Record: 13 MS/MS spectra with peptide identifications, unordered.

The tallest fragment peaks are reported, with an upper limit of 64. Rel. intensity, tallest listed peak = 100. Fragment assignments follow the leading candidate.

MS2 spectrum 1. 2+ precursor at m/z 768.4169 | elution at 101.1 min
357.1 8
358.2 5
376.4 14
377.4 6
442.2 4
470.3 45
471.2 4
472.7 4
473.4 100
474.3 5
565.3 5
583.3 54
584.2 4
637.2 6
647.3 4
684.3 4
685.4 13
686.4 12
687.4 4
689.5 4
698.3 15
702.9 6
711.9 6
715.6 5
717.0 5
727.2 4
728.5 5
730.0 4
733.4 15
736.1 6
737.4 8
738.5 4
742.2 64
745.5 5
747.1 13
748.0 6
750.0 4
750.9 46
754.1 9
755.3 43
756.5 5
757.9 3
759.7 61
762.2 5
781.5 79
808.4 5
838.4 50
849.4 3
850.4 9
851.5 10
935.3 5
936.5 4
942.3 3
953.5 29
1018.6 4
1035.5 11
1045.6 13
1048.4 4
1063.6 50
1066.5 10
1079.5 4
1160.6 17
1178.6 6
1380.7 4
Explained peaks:
b(3) 357.1
y(1) 376.4
a(4) 442.2
b(4) 470.3
b(4) isotope 471.2
y(2) 473.4
y(2) isotope 474.3
b(5)-H2O 565.3
b(5) 583.3
b(5) isotope 584.2
y(10)^2+ 647.3
y(4) 684.3
b(6) 698.3
y(11)^2+ 711.9
b(7)-H2O 737.4
b(7)-H2O isotope 738.5
b(7) 755.3
b(7) isotope 756.5
p-H2O^2+ 759.7
y(5) 781.5
y(6) 838.4
y(7) 953.5
a(10) 1035.5
b(10)-H2O 1045.6
b(10) 1063.6
y(8) 1066.5
b(11) 1160.6
Rank 1: (ac)-AENLLDGPPNPK(tmt)
Reliability: near certain
Alternative assignments: nothing close
Backbone bonds with an ion: 10 of 11

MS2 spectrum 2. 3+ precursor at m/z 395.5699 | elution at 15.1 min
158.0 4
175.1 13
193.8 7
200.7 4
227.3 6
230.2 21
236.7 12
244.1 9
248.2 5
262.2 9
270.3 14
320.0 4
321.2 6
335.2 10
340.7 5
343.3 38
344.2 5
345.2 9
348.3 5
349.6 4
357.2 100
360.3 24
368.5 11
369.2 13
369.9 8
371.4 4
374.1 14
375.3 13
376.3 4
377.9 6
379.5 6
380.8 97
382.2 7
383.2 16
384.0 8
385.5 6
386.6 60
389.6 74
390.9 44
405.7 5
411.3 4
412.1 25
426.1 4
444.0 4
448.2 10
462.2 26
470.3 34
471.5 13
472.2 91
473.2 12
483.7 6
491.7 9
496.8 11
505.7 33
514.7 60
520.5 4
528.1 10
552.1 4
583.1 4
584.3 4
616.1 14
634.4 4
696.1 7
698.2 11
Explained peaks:
y(1) 175.1
y(4)^2+ 236.7
y(2)-H2O or b(2)^2+ 244.1
y(2) 262.2
b(4)^2+ 357.2
p-H2O^3+ 389.6
b(5)^2+ 405.7
b(6)^2+ 462.2
b(2)-NH3 470.3
y(4) 472.2
y(4) isotope 473.2
b(7)-H2O^2+ 496.8
b(7)^2+ 505.7
Rank 1: (tmt)-RTPEPLSR
Reliability: near certain
Alternative assignments: nothing close
Backbone bonds with an ion: 4 of 7

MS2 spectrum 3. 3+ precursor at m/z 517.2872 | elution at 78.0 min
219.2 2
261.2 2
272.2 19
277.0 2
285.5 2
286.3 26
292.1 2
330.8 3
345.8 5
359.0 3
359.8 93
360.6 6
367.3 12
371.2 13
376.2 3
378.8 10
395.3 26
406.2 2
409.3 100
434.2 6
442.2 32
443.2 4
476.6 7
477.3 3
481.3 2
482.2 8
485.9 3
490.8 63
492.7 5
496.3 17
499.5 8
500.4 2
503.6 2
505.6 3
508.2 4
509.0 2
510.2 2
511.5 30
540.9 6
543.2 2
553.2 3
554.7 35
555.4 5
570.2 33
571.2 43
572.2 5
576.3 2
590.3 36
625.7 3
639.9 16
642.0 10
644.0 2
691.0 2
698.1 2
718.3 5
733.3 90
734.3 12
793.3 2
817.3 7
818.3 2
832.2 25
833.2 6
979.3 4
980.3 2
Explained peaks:
y(2) 272.2
y(5)^2+ 285.5
b(3)^2+ 286.3
b(4)^2+ 359.8
y(6)^2+ 367.3
y(3) 371.2
a(2) 406.2
b(5)^2+ 409.3
b(2) 434.2
y(4) 442.2
y(4) isotope 443.2
b(6)^2+ 490.8
p-H2O^3+ 511.5
a(3) 543.2
b(7)^2+ 554.7
y(5) 570.2
b(3) 571.2
b(3) isotope 572.2
b(8)^2+ 590.3
b(9)^2+ 639.9
b(4) 718.3
y(6) 733.3
y(6) isotope 734.3
b(5) 817.3
b(5) isotope 818.3
y(7) 832.2
y(7) isotope 833.2
Rank 1: (tmt)-GFHFVYQAVPR
Reliability: near certain
Alternative assignments: nothing close
Backbone bonds with an ion: 8 of 10

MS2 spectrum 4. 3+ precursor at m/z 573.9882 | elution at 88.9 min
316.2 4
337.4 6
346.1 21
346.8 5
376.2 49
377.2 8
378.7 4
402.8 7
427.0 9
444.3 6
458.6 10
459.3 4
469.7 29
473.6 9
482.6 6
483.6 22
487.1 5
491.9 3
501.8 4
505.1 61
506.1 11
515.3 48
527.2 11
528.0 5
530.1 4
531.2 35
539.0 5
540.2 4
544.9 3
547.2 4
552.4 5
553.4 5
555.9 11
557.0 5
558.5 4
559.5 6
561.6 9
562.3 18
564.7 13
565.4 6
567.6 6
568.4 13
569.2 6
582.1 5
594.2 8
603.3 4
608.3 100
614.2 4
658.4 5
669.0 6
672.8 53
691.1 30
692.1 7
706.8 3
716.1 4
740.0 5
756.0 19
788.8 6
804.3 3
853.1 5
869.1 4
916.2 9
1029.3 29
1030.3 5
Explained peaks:
y(3)^2+ 346.1
y(1) 376.2
y(1) isotope 377.2
b(6)^2+ 458.6
y(5)-H2O^2+ 473.6
y(5)^2+ 482.6
y(2)-H2O 487.1
y(2) 505.1
y(2) isotope 506.1
b(7)^2+ 515.3
y(6)^2+ 547.2
b(8)^2+ 608.3
b(9)^2+ 672.8
y(3) 691.1
y(3) isotope 692.1
b(5) 756.0
y(4) 804.3
b(6) 916.2
b(7) 1029.3
b(7) isotope 1030.3
Rank 1: (tmt)-GLNLEC(cam)LWEK(tmt)
Reliability: near certain
Alternative assignments: nothing close
Backbone bonds with an ion: 6 of 9

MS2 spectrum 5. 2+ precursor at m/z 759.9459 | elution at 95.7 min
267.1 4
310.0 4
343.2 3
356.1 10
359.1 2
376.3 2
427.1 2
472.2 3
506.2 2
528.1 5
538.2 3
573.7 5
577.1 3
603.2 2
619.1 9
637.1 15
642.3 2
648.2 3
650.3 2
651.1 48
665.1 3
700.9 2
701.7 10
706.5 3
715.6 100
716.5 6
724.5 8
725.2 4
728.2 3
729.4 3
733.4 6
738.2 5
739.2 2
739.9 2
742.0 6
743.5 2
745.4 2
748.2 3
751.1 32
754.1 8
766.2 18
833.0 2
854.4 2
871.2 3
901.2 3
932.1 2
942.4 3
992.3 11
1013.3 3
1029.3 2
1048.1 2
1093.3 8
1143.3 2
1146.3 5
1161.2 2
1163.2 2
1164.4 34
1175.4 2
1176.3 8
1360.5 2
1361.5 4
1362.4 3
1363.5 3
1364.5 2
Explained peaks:
b(1) 343.2
b(4) 648.2
y(7) 743.5
p-H2O^2+ 751.1
y(9)-NH3 854.4
y(12) 1176.3
Rank 1: (tmt)-LYAAGAGVLVAER
Reliability: very likely
Alternative assignments: nothing close
Backbone bonds with an ion: 3 of 12

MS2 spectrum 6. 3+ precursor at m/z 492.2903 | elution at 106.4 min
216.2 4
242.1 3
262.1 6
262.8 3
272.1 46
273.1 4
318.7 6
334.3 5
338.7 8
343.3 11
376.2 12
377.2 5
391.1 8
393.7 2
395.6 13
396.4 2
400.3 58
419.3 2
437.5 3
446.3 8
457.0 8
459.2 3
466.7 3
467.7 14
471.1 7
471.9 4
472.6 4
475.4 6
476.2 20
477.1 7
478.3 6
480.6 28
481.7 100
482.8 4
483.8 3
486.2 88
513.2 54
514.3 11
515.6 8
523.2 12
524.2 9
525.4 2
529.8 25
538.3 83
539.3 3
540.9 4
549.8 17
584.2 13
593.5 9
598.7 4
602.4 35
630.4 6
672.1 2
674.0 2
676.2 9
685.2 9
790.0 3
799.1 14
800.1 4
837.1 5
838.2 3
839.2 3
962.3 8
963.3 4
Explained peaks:
y(2) 272.1
y(5)^2+ 338.7
b(5)^2+ 343.3
y(6)^2+ 395.6
y(7)^2+ 446.3
b(3) 471.1
b(7)^2+ 481.7
p-H2O^3+ 486.2
y(4) 513.2
y(4) isotope 514.3
y(9)^2+ or b(8)^2+ 538.3
b(4) 584.2
b(9)-H2O^2+ 593.5
b(9)^2+ 602.4
y(5) 676.2
b(5) 685.2
b(6) 799.1
b(6) isotope 800.1
b(7) 962.3
b(7) isotope 963.3
Rank 1: (tmt)-LGALTNYLQPR
Reliability: near certain
Alternative assignments: nothing close
Backbone bonds with an ion: 6 of 10

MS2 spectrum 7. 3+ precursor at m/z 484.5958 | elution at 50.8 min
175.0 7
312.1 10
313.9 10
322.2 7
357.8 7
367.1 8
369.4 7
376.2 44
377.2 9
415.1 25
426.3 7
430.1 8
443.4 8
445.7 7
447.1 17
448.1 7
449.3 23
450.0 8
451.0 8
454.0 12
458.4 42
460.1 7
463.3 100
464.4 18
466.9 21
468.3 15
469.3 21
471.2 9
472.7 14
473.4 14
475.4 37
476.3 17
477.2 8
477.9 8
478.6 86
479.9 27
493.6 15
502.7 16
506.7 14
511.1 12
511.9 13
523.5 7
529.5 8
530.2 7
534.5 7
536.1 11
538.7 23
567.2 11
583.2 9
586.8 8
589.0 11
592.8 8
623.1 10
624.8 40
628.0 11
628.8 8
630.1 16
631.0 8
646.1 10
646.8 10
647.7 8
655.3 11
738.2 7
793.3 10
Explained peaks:
b(4)^2+ 357.8
b(1) 367.1
y(1) 376.2
y(1) isotope 377.2
b(5)^2+ 415.1
a(2) 426.3
y(5)^2+ 443.4
p-H2O^3+ 478.6
b(7)^2+ 538.7
y(4) 738.2
Rank 1: (tmt)-HSLFDSC(cam)K(tmt)
Reliability: near certain
Alternative assignments: nothing close
Backbone bonds with an ion: 5 of 7

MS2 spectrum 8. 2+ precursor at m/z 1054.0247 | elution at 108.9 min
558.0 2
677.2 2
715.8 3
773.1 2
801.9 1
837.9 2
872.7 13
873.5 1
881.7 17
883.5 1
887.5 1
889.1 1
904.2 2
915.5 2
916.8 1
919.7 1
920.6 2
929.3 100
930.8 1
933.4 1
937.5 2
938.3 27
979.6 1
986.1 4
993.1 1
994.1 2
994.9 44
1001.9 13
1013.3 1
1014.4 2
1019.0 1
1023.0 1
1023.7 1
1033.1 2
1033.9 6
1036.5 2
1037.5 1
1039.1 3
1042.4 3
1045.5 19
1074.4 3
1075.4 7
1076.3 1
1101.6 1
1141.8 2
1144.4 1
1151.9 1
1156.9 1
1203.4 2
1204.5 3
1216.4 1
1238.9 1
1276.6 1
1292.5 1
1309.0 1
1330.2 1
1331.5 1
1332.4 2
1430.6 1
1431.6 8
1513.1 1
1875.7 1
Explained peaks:
y(6) 677.2
b(8) 1074.4
b(9) 1203.4
Rank 1: (tmt)-LAC(cam)QADSVEQVDDTILT
Reliability: very likely
Alternative assignments: nothing close
Backbone bonds with an ion: 3 of 16

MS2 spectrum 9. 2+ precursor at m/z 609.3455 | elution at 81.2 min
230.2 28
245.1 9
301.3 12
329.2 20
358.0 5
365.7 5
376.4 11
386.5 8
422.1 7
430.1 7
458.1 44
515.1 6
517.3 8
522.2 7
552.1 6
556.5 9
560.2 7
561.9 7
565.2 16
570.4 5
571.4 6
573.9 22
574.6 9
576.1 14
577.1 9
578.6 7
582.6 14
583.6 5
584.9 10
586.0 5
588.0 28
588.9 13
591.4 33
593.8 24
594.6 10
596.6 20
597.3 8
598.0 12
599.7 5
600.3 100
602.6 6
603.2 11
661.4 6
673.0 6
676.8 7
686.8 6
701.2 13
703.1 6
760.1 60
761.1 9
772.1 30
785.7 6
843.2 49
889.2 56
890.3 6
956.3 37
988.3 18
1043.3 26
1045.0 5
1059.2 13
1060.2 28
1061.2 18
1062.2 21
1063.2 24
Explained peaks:
b(1) 329.2
y(3)-NH3 358.0
a(2) 430.1
b(2) 458.1
b(3) 515.1
p-H2O^2+ 600.3
a(4) 673.0
b(4) 701.2
y(6) 703.1
y(7) 760.1
y(7) isotope 761.1
b(5) 772.1
b(6) 843.2
y(8) 889.2
y(8) isotope 890.3
b(7) 956.3
b(8) 1043.3
Rank 1: (tmt)-VEGWAALSR
Reliability: near certain
Alternative assignments: nothing close
Backbone bonds with an ion: 8 of 8

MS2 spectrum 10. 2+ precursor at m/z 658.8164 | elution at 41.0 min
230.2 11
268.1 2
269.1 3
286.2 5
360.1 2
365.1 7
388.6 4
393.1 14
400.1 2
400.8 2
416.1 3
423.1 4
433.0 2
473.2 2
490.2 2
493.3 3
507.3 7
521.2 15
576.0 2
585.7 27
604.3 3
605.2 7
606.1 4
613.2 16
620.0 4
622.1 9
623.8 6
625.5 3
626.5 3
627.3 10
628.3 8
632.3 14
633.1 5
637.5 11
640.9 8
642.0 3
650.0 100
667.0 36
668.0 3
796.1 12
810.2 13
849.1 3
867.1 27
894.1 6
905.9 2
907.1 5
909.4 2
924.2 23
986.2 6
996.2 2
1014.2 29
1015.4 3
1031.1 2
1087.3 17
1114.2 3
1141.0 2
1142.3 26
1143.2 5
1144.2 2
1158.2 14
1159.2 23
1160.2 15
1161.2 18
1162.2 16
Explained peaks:
a(1) 365.1
b(1) 393.1
y(3)-NH3 433.0
b(2) 521.2
a(3) 622.1
y(5) 667.0
y(5) isotope 668.0
y(6) 796.1
b(4) 810.2
b(5)-H2O 849.1
b(5) 867.1
y(7)-NH3 907.1
y(7) 924.2
b(6)-H2O 996.2
b(6) 1014.2
b(7) 1142.3
b(7) isotope 1143.2
Rank 1: (tmt)-YQEC(cam)GFQR
Reliability: near certain
Alternative assignments: nothing close
Backbone bonds with an ion: 7 of 7

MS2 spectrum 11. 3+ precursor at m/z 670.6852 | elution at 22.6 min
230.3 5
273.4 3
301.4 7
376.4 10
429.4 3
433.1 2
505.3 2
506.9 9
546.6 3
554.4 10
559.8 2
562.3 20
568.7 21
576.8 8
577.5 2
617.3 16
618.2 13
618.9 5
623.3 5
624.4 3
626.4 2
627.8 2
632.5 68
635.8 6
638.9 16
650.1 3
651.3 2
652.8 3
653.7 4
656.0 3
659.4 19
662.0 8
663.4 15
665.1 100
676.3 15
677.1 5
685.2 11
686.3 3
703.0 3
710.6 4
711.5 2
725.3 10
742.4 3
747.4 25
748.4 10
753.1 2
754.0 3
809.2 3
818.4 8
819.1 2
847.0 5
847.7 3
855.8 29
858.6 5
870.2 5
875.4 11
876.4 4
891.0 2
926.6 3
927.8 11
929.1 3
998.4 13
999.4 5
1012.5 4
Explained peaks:
y(1) 376.4
y(2) 505.3
y(7)^2+ 506.9
y(3) 562.3
b(9)^2+ 568.7
b(10)^2+ 632.5
y(10)^2+ 663.4
y(4) 676.3
y(4) isotope 677.1
b(5) 685.2
b(5) isotope 686.3
b(12)^2+ or b(6)-NH3 725.3
b(6) 742.4
y(5) 747.4
y(5) isotope 748.4
b(14)^2+ 818.4
y(14)^2+ 855.8
b(7) 870.2
y(6) 875.4
y(6) isotope 876.4
b(8) 998.4
b(8) isotope 999.4
y(7) 1012.5
Rank 1: (tmt)-APGTEGQQHQANGEK(tmt)
Reliability: near certain
Alternative assignments: nothing close
Backbone bonds with an ion: 11 of 14

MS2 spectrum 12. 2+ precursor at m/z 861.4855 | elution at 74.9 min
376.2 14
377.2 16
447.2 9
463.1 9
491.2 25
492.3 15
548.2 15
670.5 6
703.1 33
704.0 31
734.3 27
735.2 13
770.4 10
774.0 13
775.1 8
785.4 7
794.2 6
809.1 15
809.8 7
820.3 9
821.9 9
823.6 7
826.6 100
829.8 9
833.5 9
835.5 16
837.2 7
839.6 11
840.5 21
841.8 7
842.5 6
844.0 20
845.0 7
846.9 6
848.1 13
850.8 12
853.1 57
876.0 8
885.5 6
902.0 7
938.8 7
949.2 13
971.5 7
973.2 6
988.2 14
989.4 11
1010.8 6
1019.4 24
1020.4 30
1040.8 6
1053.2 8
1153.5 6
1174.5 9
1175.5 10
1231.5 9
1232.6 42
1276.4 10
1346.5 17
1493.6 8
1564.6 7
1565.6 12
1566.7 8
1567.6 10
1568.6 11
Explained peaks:
y(1) 376.2
b(1) 377.2
y(2) 447.2
a(2) 463.1
b(2) 491.2
y(3) 548.2
b(4) 703.1
y(4) 734.3
y(4) isotope 735.2
b(5) 774.0
b(5) isotope 775.1
b(7)-NH3 971.5
b(7) 988.2
y(7) 1019.4
b(8) 1174.5
y(9) 1231.5
b(10) 1346.5
Rank 1: (tmt)-FNPDATIWTAK(tmt)
Reliability: near certain
Alternative assignments: nothing close
Backbone bonds with an ion: 8 of 10

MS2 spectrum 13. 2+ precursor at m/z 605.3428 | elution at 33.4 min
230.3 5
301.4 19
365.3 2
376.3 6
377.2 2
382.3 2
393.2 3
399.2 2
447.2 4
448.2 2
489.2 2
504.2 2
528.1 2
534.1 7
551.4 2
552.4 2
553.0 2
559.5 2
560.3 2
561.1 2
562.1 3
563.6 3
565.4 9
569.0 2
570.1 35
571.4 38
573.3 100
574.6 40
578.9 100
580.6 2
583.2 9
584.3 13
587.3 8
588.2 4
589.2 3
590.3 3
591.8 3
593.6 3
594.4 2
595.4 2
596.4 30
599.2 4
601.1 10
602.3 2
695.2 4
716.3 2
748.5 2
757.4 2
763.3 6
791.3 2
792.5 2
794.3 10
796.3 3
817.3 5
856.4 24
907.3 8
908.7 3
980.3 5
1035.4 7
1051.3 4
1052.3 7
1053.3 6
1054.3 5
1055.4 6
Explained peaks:
y(5)^2+ 301.4
b(1) 393.2
y(5)-H2O 584.3
p-H2O^2+ 596.4
b(4) 695.2
y(6) 716.3
b(5) 794.3
y(7) 817.3
b(6) 907.3
b(7) 1035.4
Rank 1: (tmt)-YTNSVLQR
Reliability: very likely
Alternative assignments: nothing close
Backbone bonds with an ion: 7 of 7

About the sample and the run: Sample species: Mus musculus. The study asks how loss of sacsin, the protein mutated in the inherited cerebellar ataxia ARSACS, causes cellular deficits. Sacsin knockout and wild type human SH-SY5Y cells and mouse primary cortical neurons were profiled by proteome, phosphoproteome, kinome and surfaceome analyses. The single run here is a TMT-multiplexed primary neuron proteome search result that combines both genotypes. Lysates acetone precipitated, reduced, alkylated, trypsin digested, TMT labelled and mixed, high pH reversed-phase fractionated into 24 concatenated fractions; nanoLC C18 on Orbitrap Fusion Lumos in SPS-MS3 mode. Proteins were digested with trypsin. Precursors were fragmented using CID. MS2 resolution: low (0.5 m/z tolerance).